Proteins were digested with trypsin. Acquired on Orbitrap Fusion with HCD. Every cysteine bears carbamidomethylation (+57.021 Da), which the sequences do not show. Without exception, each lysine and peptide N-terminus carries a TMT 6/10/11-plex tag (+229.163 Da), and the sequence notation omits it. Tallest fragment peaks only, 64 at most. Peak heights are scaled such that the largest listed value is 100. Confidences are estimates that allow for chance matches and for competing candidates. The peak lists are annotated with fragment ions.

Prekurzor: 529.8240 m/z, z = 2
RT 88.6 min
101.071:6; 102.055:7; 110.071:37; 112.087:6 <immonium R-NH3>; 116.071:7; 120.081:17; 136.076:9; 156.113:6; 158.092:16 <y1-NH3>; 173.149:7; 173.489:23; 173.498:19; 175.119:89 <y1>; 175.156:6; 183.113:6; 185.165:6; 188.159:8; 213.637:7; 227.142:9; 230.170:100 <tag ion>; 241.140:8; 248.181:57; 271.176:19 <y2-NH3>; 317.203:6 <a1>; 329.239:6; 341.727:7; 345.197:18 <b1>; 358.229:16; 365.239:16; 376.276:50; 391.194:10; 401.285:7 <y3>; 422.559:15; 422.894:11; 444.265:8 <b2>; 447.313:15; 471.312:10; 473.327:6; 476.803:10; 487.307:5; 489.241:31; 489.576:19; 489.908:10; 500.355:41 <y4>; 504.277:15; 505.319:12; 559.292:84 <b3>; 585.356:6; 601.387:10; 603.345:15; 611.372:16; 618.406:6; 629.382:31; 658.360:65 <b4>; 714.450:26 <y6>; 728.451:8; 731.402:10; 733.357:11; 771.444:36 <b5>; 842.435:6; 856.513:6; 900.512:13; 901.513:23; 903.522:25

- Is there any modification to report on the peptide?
  The answer is no.

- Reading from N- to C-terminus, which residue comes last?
  Residue: arginine (R).

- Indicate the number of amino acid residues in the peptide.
  Length: 7 residues.

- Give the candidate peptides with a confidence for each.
  1. DVDVILR	98%

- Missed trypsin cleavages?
  Zero.